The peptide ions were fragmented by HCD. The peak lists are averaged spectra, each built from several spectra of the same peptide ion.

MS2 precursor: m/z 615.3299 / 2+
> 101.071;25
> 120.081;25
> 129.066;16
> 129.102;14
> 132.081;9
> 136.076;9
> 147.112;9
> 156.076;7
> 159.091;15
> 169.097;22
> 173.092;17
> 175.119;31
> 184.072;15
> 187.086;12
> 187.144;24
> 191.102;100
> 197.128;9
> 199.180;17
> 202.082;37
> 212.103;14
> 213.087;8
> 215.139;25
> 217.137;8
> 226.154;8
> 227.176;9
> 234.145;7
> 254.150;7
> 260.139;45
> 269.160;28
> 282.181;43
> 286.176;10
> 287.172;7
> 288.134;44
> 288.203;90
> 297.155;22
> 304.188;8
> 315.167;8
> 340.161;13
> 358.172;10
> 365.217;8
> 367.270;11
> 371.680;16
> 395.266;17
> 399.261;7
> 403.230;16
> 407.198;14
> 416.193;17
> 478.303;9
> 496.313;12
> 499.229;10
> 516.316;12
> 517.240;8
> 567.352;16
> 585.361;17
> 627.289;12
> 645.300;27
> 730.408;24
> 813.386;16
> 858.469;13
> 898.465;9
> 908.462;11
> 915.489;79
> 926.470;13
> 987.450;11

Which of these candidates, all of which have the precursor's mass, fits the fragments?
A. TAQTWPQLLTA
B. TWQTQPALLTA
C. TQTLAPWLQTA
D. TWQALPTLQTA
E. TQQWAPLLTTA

Best fit: B

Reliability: almost certain
Fragment annotation: 191.102 y2 | 304.188 y3 | 585.361 y6 | 288.134 b2 | 416.193 b3 | 517.240 b4 | 645.300 b5 | 813.386 b7 | 926.470 b8 | 173.092 y2-H2O | 286.176 y3-H2O | 399.261 y4-H2O | 567.352 y6-H2O | 499.229 b4-H2O | 627.289 b5-H2O | 908.462 b8-H2O | 260.139 a2 | 282.181 PAL internal | 297.155 QPA internal | 340.161 QTQ-H2O internal | 358.172 QTQ internal | 395.266 PALL internal | 496.313 PALLT internal | 101.071 imm Q | 159.091 imm W